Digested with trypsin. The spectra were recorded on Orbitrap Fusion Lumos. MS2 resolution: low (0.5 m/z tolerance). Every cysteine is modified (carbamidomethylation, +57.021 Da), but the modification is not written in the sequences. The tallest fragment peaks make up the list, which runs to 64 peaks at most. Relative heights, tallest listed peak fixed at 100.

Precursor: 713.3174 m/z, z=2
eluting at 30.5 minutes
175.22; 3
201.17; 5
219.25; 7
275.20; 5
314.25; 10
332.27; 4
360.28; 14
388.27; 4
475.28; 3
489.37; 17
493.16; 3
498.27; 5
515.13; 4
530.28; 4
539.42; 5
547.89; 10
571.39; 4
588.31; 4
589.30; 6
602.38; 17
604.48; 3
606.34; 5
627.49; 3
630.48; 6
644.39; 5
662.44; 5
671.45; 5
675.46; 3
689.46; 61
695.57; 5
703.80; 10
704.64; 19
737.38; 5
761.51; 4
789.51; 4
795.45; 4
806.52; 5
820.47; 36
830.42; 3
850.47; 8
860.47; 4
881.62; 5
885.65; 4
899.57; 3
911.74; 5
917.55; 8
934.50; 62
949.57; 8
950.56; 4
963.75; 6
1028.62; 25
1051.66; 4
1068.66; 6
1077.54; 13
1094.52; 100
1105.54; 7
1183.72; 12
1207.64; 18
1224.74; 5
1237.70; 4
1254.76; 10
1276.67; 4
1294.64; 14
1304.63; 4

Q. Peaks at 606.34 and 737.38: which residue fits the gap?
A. The residue matching the gap of 131.04 is methionine (M), residue mass 131.04.

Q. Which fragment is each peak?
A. y1 at 175.22, b2-18 at 201.17, b2 at 219.25, b3-18 at 314.25, b3 at 332.27, y4 at 360.28, b4-17 at 475.28, y5 at 489.37, y10(2+) at 547.89, b5-18 at 588.31, b5-17 at 589.30, y6 at 602.38, y11(2+) at 604.48, b5 at 606.34, y7-18 at 671.45, y7 at 689.46, parent-18(2+) at 704.64, b6 at 737.38, b7-18 at 806.52, y8 at 820.47, y9-17 at 917.55, y9 at 934.50, y10-17 at 1077.54, y10 at 1094.52, b10-18 at 1105.54, y11 at 1207.64, y12-18 at 1276.67, y12 at 1294.64

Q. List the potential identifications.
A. MSICNMSIEGGAR (prob. 0.99)

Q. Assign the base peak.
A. That peak, m/z 1094.52, is y10: the last 10 residues (CNMSIEGGAR), charge 1+.